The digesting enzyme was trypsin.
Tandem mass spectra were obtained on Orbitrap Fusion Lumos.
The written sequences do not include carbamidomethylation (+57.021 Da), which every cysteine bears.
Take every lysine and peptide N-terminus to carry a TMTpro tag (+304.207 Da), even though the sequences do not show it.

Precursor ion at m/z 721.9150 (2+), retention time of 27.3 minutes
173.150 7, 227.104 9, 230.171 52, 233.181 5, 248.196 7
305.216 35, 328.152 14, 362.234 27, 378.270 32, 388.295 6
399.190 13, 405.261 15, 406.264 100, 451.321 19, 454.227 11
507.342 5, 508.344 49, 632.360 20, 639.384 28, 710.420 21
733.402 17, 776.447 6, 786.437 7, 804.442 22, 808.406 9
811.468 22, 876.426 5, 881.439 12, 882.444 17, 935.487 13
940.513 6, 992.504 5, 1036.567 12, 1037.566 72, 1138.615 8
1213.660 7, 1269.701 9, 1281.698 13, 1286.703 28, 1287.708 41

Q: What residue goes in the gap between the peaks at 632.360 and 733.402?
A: Spacing 101.042 -> threonine (T), residue mass 101.048.

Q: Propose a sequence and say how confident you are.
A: {"TPETAMGK": "very high"}

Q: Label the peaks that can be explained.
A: int(PE) (227.10) | intact tag (305.22) | int(PET) (328.15) | a1 (378.27) | int(PETA) (399.19) | b1 (406.26) | y1 (451.32) | y2 (508.34) | b3 (632.36) | y3 (639.38) | y4 (710.42) | b4 (733.40) | a5 (776.45) | b5-18 (786.44) | b5 (804.44) | y5 (811.47) | b6 (935.49) | y6 (940.51) | b7 (992.50) | y7 (1037.57)

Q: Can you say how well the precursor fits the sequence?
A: The error is +4.1 ppm relative to the theoretical m/z of 721.9121.